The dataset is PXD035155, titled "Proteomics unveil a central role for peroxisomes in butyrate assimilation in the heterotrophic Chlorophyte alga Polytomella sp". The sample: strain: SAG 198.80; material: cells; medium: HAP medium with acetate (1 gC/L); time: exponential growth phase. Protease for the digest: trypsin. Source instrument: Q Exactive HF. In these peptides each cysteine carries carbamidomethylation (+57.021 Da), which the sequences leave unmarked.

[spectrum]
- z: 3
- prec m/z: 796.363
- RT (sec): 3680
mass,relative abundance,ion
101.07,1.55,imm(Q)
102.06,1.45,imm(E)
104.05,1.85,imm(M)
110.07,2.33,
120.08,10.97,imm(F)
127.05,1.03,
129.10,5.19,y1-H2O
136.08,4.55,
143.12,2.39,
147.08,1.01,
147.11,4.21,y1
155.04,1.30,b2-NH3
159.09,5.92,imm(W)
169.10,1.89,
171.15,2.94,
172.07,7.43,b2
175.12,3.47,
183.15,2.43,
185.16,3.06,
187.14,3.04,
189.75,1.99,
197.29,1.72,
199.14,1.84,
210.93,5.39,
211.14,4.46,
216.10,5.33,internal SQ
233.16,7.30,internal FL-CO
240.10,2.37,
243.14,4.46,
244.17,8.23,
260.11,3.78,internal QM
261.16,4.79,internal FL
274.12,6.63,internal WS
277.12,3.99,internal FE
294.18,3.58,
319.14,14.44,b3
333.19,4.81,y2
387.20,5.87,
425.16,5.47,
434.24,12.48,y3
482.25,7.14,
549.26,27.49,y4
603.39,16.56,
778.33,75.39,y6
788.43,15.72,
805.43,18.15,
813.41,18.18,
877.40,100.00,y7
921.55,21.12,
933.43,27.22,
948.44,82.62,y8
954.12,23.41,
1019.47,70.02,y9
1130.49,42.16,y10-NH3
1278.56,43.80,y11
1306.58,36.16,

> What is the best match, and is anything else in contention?
GNFLFEWSQMQAAVNDDTWK [confident, 99%]

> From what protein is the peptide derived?
PB1 domain-containing protein (PPAR00522_LOCUS13407, A0A7S0V5M7, Polytomella parva), residues 569 to 588.

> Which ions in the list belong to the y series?
y1, y2, y3, y4, y6, y7, y8, y9 and y11.

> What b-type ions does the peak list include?
b2 and b3.